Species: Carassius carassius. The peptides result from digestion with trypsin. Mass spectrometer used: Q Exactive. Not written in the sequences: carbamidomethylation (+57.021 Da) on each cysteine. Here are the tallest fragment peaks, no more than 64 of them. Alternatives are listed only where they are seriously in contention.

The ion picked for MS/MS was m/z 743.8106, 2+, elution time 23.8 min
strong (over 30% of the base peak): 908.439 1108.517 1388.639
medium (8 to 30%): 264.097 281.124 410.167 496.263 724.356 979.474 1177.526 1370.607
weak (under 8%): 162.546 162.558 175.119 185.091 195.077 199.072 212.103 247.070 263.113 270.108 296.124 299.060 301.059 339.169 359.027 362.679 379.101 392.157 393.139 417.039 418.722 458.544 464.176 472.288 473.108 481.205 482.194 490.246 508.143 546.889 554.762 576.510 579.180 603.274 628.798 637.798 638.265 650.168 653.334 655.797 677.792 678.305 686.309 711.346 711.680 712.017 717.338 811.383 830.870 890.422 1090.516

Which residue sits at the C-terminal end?
R, that is, arginine.

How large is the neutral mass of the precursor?
A neutral mass of 1485.607 Da follows from (m/z − 1.00728) × 2.

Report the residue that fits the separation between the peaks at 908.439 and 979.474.
Observed 71.035, residue mass 71.037, matched to alanine (A).

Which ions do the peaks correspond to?
175.119: y(1) +R
496.263: y(4) +PSH
724.356: y(6) +PM
362.679: y(6)²⁺
811.383: y(7) +S
908.439: y(8) +P
979.474: y(9) +A
490.246: y(9)²⁺
1108.517: y(10) +E
554.762: y(10)²⁺
638.265: y(11)²⁺ +S[+79.9663]
212.103: b(2) +NP
379.101: b(3) +S[+79.9663]
508.143: b(4) +E
579.180: b(5) +A
890.422: y(8)-H2O
1090.516: y(10)-H2O
1177.526: y(11)-H3PO4
637.798: y(12)-H3PO4²⁺
195.077: b(2)-NH3
281.124: b(3)-H3PO4
410.167: b(4)-H3PO4
481.205: b(5)-H3PO4
185.091: internal PS

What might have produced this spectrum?
NPS[+79.9663]EAPSPMPSHR (confidence 99%)